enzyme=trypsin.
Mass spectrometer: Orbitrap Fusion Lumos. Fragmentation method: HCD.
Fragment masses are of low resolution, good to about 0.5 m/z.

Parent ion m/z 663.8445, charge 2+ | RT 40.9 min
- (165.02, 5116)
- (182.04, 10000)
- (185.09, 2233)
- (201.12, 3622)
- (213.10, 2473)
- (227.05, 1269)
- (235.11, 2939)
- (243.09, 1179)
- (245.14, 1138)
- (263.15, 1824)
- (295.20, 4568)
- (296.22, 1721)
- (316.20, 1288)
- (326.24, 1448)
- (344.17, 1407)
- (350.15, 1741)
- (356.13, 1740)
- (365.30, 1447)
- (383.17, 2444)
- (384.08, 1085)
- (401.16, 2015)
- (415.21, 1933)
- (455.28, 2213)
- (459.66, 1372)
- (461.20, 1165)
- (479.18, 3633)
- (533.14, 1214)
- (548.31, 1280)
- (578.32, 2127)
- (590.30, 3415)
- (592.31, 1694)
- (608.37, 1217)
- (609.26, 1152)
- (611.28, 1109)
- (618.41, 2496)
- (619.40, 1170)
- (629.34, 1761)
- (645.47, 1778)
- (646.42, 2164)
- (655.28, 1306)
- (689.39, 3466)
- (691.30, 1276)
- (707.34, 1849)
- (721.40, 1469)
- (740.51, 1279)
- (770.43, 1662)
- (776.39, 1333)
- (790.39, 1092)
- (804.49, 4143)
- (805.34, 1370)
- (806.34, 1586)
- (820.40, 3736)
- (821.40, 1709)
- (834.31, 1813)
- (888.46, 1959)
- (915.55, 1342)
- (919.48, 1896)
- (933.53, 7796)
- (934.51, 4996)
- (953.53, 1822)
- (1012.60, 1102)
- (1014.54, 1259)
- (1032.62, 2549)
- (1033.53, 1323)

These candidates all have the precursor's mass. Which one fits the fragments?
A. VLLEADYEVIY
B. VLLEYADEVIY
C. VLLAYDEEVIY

Which one? B, VLLEYADEVIY.

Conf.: firm
Annotation: 182.04: y1, 295.20: y2, 213.10: b2, 326.24: b3, 455.28: b4, 618.41: b5, 689.39: b6, 804.49: b7, 933.53: b8, 1032.62: b9, 915.55: b8-H2O, 1014.54: b9-H2O, 619.40: b5 M+1, 805.34: b7 M+1, 934.51: b8 M+1, 1033.53: b9 M+1